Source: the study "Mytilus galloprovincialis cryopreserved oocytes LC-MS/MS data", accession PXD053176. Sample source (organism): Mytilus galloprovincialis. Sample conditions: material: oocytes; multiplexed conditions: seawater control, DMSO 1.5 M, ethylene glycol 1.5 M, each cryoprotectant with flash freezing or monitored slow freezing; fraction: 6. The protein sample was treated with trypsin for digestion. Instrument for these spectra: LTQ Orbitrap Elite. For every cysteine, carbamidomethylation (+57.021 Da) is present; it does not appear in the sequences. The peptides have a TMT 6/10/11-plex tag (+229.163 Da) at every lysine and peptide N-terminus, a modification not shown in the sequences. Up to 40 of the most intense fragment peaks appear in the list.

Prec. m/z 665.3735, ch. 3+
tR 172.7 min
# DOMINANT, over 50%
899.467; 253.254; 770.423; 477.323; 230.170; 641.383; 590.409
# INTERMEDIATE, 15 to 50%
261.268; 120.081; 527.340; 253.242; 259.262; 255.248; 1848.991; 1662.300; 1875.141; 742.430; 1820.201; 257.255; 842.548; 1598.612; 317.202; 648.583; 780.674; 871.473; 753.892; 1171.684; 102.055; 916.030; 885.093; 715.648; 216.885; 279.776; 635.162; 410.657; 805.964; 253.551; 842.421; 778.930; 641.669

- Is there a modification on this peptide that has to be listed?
  Nope.

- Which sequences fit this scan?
  SPLNEEIFNMITK
Match confidence: firm, 99%

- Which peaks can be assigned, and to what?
  102.055 imm(E) | 120.081 imm(F) | 230.170 intact tag | 317.202 b1 | 477.323 y2 | 527.340 b3 | 590.409 y3 | 641.383 b4 | 742.430 a5 | 770.423 b5 | 871.473 a6 | 899.467 b6